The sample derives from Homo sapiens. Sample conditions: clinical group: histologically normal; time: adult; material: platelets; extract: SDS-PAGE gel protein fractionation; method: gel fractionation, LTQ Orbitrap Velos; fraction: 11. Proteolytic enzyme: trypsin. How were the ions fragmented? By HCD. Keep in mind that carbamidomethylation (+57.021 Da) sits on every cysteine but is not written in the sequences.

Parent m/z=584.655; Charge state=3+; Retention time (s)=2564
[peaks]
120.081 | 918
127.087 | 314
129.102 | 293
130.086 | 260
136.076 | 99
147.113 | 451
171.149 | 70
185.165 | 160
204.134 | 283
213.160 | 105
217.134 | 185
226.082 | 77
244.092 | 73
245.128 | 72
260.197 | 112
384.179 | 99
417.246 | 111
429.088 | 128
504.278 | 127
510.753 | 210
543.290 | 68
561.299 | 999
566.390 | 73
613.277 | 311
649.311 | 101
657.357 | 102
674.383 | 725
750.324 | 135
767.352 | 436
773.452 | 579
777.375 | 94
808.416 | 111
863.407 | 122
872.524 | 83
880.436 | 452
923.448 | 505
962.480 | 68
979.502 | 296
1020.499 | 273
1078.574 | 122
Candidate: (carb)-M(ox)REYKLVVLGSGGVGK
Confidence: very strong
Also possible: none
Modified residues: carbamylation on the N-terminus and oxidation on M1; Formula: C76H130N22O23S; Matched intensity: 63%; Bond coverage: 9 of 15; Neutral mass: 1750.943 Da; Residues whose order the peaks leave open: M1-K5, G12-V14
Peaks accounted for: [(147.113, "y1+"), (204.134, "y2+"), (417.246, "y5+"), (504.278, "y6+"), (561.299, "y7+"), (674.383, "y8+"), (773.452, "y9+"), (872.524, "y10+"), (767.352, "b5+"), (384.179, "b5++"), (880.436, "b6+"), (979.502, "b7+"), (1078.574, "b8+"), (129.102, "y1-H2O+"), (130.086, "y1-NH3+"), (543.290, "y7-H2O+"), (657.357, "y8-NH3+"), (750.324, "b5-NH3+"), (863.407, "b6-NH3+"), (962.480, "b7-NH3+"), (185.165, "int LV-CO"), (213.160, "int LV"), (136.076, "imm. Y")]